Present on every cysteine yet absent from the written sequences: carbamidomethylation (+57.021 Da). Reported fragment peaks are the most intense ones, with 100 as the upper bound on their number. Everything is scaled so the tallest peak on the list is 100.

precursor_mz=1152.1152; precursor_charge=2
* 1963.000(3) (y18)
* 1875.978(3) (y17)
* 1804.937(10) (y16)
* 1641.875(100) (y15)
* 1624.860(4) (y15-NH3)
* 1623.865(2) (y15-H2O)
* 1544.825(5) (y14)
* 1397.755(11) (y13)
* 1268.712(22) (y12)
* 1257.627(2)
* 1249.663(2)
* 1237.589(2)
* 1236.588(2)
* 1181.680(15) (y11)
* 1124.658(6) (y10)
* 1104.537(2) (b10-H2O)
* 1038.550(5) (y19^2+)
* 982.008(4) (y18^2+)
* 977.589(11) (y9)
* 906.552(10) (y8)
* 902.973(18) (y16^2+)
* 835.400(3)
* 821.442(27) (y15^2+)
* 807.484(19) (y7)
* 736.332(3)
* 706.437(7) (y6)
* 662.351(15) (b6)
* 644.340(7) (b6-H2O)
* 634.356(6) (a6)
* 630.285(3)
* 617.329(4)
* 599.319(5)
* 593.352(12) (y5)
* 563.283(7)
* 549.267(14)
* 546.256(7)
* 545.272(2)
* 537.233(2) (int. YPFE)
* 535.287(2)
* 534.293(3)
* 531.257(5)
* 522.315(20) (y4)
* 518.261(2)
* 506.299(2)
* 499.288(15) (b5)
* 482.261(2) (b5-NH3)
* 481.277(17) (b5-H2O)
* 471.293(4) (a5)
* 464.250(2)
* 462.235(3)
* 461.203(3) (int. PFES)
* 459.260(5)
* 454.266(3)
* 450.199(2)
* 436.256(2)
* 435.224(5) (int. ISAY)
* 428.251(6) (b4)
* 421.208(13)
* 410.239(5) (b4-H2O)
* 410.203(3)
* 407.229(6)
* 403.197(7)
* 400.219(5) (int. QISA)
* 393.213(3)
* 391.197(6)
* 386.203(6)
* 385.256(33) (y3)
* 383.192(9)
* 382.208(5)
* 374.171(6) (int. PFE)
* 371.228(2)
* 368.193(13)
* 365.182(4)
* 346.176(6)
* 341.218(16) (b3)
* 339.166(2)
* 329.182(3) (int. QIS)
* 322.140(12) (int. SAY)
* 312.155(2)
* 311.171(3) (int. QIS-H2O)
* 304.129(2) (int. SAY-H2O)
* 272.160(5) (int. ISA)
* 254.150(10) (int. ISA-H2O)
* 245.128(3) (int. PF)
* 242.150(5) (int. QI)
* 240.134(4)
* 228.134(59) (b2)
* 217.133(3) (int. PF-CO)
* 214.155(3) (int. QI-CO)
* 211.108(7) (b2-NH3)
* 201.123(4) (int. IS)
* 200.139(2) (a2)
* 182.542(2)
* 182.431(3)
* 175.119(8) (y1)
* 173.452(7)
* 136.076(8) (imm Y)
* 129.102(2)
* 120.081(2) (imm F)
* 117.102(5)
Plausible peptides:
#1 VQISAYPFESGFAVTLAHPLR | 99%
Formula: C108H163N27O29 | Calculated monoisotopic mass: 2302.2110 Da | Precursor mass error: +2.1 ppm | Share of listed intensity explained: 75% | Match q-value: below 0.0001 | Measured neutral mass: 2302.216 Da | Order not fixed by the main ion series: V1-Q2, P19-L20

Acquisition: Species in the dataset: Sulfurospirillum multivorans and Sulfurospirillum cavolei NBRC 109482. Cells lysed by bead mill; crude extract run briefly into SDS gel, band excised, reduced, alkylated, trypsin digested, ZipTip desalted; nano-LC C18 90 min gradient, Orbitrap Fusion DDA with HCD. Conditions of this sample: material: cells; extract: crude extract, short SDS gel cleanup. The sample was digested using trypsin. The instrument was Orbitrap Fusion, and the fragmentation method was HCD.